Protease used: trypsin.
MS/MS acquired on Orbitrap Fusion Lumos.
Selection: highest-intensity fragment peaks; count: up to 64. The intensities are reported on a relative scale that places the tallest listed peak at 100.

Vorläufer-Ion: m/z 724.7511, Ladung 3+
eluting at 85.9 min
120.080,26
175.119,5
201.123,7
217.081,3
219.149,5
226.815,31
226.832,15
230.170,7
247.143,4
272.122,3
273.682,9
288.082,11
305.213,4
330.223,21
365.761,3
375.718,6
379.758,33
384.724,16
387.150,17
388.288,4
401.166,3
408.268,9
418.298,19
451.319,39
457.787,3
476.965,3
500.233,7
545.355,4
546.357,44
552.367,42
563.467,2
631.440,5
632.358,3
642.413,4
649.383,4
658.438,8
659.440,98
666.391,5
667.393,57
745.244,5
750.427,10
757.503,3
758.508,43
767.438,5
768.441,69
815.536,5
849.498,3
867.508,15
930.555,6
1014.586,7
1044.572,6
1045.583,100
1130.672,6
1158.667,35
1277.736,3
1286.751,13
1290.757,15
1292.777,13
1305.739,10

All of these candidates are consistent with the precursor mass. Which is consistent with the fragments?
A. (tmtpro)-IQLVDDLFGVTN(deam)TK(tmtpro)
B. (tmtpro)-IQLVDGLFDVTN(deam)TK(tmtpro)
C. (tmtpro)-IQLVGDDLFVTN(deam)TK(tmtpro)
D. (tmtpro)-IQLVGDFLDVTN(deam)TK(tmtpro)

It's C: (tmtpro)-IQLVGDDLFVTN(deam)TK(tmtpro).

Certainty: secure
Ions assigned: [(1045.583, "b7"), (659.440, "b3"), (768.441, "y4"), (667.393, "y3"), (546.357, "b2"), (758.508, "b4"), (552.367, "y2"), (451.319, "y1"), (1158.667, "b8"), (120.080, "immonium F"), (418.298, "b1"), (387.150, "internal-VGDD"), (384.724, "y4(2+)"), (867.508, "y5"), (288.082, "internal-GDD"), (1305.739, "b9"), (750.427, "y4-H2O"), (1014.586, "y6"), (201.123, "internal-VT"), (930.555, "b6"), (375.718, "y4-H2O(2+)"), (1130.672, "a8"), (631.440, "a3"), (219.149, "internal-FV-CO"), (815.536, "b5"), (642.413, "b3-NH3"), (305.213, "intact tag"), (247.143, "internal-FV"), (649.383, "y3-H2O"), (401.166, "internal-GDDL"), (1277.736, "a9"), (272.122, "internal-VGD"), (217.081, "internal-TN(deam)"), (849.498, "y5-H2O")]